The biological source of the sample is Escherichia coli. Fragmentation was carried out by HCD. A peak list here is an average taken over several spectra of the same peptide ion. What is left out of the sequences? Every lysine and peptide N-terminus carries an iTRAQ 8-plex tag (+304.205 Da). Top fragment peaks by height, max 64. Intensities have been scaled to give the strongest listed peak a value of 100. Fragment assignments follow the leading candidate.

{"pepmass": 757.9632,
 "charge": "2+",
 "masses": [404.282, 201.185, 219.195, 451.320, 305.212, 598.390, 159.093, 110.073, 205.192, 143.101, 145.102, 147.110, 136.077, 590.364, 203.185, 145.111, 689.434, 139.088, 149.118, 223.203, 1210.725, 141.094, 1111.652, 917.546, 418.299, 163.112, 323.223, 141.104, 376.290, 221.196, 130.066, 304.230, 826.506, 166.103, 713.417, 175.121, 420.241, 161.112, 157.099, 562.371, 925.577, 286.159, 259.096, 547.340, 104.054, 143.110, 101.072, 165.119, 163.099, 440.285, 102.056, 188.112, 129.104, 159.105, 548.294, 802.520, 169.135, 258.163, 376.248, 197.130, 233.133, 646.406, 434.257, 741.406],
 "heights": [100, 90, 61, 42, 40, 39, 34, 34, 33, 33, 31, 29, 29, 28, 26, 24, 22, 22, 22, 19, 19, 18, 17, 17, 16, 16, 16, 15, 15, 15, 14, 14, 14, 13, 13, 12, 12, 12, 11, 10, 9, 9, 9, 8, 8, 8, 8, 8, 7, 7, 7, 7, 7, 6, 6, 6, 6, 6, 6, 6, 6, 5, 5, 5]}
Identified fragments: 451.320 -> y1 +K, 598.390 -> y2 +F, 713.417 -> y3 +D, 826.506 -> y4 +L, 925.577 -> y5 +V, 1111.652 -> y6 +W, 404.282 -> b1 +V, 590.364 -> b2 +W, 689.434 -> b3 +V, 802.520 -> b4 +L, 917.546 -> b5 +D, 376.290 -> a1, 562.371 -> a2, 159.093 -> W immonium, 305.212 -> whole tag
Putative peptide: VWVLDFK
Probability: 99%
Modified residues: only the fixed ones | Calculated mass: 1513.9118 Da | Matched intensity: 34% | Protein: Probable protease SohB (sohB, P0AG14) | Protein positions: 103-109 | Organism: Escherichia coli